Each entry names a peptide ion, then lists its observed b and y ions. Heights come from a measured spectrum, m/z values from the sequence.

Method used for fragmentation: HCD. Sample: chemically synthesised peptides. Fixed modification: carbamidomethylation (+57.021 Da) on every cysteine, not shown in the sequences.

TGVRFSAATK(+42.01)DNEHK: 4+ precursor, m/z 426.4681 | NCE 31
147.1128/24 y1
159.0764/19 b2
207.1108/1 y3++
207.6266/2 b4++
264.1323/5 y4++
281.1608/2 b5++
284.1717/40 y2
321.6457/5 y5++
395.7140/2 b8++
406.6985/30 y6++
413.2143/8 y3
457.2223/48 y7++
492.7409/18 y8++
515.5987/8 y13+++
527.2573/27 y4
528.2595/11 y9++
534.6059/21 y14+++
561.3143/19 b5
642.2842/100 y5
648.3464/8 b6
719.3835/14 b7
723.3602/2 y12++
790.4206/31 b8
812.3897/57 y6
913.4374/36 y7
984.4745/7 y8

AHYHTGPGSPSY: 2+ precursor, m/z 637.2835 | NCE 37
182.0812/27 y1
209.1033/57 b2
269.1132/58 y2
334.1510/6 b6++
366.1660/100 y3
372.1666/48 b3
411.1881/12 b8++
453.1980/6 y4
454.7041/17 b9++
509.2256/31 b4
607.2722/8 y6
610.2732/22 b5
664.2937/12 y7
667.2947/25 b6
821.3689/10 b8
908.4009/26 b9

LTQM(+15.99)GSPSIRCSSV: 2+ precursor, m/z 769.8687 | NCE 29
205.1183/13 y2
215.1390/14 b2
343.1976/19 b3
490.2330/27 b4
547.2545/14 b5
624.2972/7 b11++
662.8029/20 y12++
667.8132/17 b12++
713.3267/15 y13++
808.3982/8 y7
992.4830/56 y9
1049.5044/100 y10
1196.5398/48 y11
1324.5984/13 y12

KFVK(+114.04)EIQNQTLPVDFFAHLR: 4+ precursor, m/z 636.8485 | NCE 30
175.1190/4 y1
213.1346/2 y3++
248.6532/3 y4++
276.1707/2 b2
288.2030/4 y2
322.1874/3 y5++
367.8662/7 y9+++
373.7134/2 b5++
375.2391/12 b3
395.7216/8 y6++
425.2619/10 y3
430.2554/4 b6++
453.2350/5 y7++
494.2847/5 b7++
496.2990/20 y4
502.7693/2 y8++
551.3062/100 b8++
607.8376/18 y10++
615.3355/7 b9++
617.3770/5 b4
643.3674/19 y5
658.3615/12 y11++
665.8593/6 b10++
722.4014/8 b11++
746.4196/13 b5
779.4122/5 y13++
790.4359/15 y6
843.4415/2 y14++
859.5036/16 b6
905.4628/32 y7
987.5622/10 b7
1004.5312/8 y8
1085.5739/2 y17++
1101.5840/57 y9
1214.6681/4 y10
1315.7157/4 y11

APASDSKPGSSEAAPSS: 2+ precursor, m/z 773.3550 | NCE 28
169.0972/6 b2
193.0819/3 y2
240.1343/4 b3
290.1347/100 y3
327.1663/2 b4
361.1718/9 y4
442.1932/4 b5
529.2253/3 b6
557.7542/2 b12++
593.2728/9 b13++
628.7913/12 b14++
657.3203/10 b7
677.3177/2 b15++
720.8337/3 b16++
737.8364/3 y16++
889.3898/5 y10
1104.5167/2 y12
1114.5011/2 b12
1185.5382/6 b13
1256.5753/35 b14
1306.5757/2 y14
1377.6128/2 y15

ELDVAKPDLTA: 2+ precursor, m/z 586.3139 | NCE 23
191.1026/78 y2
243.1339/46 b2
304.1867/2 y3
358.1609/34 b3
457.2293/16 b4
465.2505/2 y9++
491.2662/5 b9++
516.2664/27 y5
521.7926/2 y10++
528.2664/15 b5
541.7900/20 b10++
644.3614/36 y6
656.3614/4 b6
715.3985/100 y7
814.4669/29 y8
868.4411/4 b8
929.4938/93 y9
981.5251/41 b9
1082.5729/3 b10

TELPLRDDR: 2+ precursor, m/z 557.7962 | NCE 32
175.1190/43 y1
231.0975/36 b2
290.1459/100 y2
344.1816/4 b3
386.2090/13 y6++
405.1729/3 y3
442.7511/67 y7++
507.2724/2 y8++
771.4108/4 y6
825.4465/64 b7
940.4734/19 b8

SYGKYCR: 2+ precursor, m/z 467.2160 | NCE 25
175.1190/7 y1
251.1026/15 b2
308.1241/4 b3
313.6576/6 y4++
335.1496/5 y2
342.1683/49 y5++
423.7000/29 y6++
436.2191/2 b4
498.2129/36 y3
626.3079/10 y4
683.3293/100 y5

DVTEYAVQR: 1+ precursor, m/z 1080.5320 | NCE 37
175.1190/100 y1
215.1026/64 b2
303.1775/27 y2
316.1503/61 b3
402.2459/16 y3
445.1929/77 b4
473.2831/22 y4
608.2562/32 b5
636.3464/68 y5
679.2933/33 b6
765.3890/9 y6
778.3618/5 b7
866.4366/7 y7
965.5051/80 y8

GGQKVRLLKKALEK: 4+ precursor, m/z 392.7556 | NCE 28
115.0502/20 b2
147.1128/33 y1
230.6419/4 y4++
243.1088/6 b3
276.1554/20 y2
294.6894/22 y5++
313.6903/10 b6++
358.7369/2 y6++
366.9168/8 y9+++
370.2486/100 b10+++
389.2395/31 y3
393.9277/33 b11+++
399.9396/22 y10+++
426.7743/10 b8++
431.6223/18 b12+++
442.6379/31 y11+++
460.2766/55 y4
470.2722/2 b5
471.8210/2 y8++
474.6365/33 b13+++
485.3241/10 y12+++
490.8218/22 b9++
504.3312/8 y13+++
554.8693/6 b10++
588.3715/8 y5
590.3879/8 b11++
599.4057/6 y10++
646.9299/2 b12++
663.4532/2 y11++
852.5414/4 b8